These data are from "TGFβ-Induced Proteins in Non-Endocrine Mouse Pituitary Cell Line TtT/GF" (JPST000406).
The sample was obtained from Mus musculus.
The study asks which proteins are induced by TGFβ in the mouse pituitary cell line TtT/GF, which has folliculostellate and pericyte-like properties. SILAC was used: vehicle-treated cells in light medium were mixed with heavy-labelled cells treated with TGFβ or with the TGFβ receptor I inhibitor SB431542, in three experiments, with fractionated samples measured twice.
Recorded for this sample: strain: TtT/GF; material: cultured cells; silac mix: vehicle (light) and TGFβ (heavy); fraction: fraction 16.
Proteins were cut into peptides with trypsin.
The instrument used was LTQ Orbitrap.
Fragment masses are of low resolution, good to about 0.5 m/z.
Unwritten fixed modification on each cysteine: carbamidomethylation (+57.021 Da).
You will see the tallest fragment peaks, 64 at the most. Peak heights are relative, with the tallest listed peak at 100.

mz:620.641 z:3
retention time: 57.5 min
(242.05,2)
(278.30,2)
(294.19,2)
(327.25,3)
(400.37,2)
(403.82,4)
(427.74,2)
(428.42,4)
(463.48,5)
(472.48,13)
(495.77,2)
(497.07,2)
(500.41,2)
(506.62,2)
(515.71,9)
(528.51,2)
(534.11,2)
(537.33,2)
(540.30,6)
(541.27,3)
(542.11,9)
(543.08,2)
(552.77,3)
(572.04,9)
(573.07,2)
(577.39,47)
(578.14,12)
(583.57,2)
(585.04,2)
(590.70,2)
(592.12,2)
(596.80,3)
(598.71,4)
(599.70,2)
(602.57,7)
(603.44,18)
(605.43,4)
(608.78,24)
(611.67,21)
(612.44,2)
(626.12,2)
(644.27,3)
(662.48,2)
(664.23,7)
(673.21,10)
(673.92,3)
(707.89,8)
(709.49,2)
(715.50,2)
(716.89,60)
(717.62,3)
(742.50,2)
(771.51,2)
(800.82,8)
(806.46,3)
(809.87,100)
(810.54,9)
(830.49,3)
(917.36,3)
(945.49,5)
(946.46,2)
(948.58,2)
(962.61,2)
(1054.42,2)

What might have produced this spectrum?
{"AGIWSEWSHPTAASTPR[+6.0201]": "almost certain, 99%"}

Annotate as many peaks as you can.
- y14++, 809.87
- y13++, 716.89
- y6, 608.78
- y9++, 472.48
- b5, 515.71
- b4, 428.42